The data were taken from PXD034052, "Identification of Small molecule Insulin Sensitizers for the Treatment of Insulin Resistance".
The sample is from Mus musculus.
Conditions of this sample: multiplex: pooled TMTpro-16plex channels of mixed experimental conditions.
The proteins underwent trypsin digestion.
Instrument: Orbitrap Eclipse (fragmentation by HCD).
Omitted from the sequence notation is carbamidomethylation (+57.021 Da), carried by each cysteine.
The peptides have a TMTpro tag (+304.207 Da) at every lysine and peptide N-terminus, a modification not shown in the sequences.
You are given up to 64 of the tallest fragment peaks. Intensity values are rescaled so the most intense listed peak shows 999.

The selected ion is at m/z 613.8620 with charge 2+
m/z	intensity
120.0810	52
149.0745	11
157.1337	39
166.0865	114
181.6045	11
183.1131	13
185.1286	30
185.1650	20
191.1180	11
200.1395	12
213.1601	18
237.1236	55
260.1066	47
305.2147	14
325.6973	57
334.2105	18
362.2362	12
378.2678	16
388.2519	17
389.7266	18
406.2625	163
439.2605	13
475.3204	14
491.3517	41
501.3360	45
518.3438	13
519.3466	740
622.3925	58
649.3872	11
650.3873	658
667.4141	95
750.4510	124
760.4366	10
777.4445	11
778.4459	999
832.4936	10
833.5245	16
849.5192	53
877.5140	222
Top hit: TLMQVLAF, probability 99%
Modifications: only the fixed ones | Matched intensity: 91% | Cleavages seen: 7 of 7 | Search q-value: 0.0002 | Precursor neutral mass: 1225.709 Da
Annotated peaks:
120.0810 → imm F
157.1337 → LA-CO internal
166.0865 → y1
185.1286 → LA internal
185.1650 → VL-CO internal
213.1601 → VL internal
237.1236 → y2
260.1066 → MQ internal
305.2147 → whole tag
378.2678 → a1
406.2625 → b1
491.3517 → a2
501.3360 → b2-H2O
519.3466 → b2
622.3925 → a3
650.3873 → b3
750.4510 → a4
760.4366 → b4-H2O
778.4459 → b4
849.5192 → a5
877.5140 → b5